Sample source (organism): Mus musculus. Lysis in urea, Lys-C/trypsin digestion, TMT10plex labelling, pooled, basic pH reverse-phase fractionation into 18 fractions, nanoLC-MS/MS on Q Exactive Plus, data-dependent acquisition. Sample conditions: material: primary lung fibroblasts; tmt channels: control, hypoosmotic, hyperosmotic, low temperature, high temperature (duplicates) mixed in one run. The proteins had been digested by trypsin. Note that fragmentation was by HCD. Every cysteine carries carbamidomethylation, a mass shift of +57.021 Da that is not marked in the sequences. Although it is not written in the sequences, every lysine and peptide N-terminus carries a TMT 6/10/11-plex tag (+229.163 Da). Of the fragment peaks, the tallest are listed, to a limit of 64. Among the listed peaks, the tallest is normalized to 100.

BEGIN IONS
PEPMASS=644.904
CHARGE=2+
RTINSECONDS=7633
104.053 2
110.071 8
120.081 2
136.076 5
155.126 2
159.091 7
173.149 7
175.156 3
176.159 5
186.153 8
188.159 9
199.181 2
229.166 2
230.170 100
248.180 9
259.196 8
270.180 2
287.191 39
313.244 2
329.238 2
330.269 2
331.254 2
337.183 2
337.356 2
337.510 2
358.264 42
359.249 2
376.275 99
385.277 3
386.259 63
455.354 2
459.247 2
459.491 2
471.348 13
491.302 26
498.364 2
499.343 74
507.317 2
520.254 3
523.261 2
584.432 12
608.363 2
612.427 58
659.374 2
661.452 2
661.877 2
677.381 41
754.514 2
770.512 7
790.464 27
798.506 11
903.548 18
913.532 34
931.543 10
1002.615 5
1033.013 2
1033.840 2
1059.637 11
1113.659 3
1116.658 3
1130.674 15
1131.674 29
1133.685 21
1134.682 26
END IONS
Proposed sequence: GVLLWDK
Posterior probability: 0.99
Molecular formula: C56[13C]8H103N11[15N]2O14; Explained intensity: 75%; Neutral mass: 1287.793 Da; Residues whose order the peaks leave open: none
Matched peaks:
y1 376.275
y2 491.302
y3 677.381
y4 790.464
y5 903.548
y6 1002.615
b1 287.191
b2 386.259
b3 499.343
b4 612.427
b5 798.506
b6 913.532
y1-NH3 359.249
y3-H2O 659.374
a1 259.196
a2 358.264
a3 471.348
a4 584.432
a5 770.512
immonium W 159.091
intact tag 230.170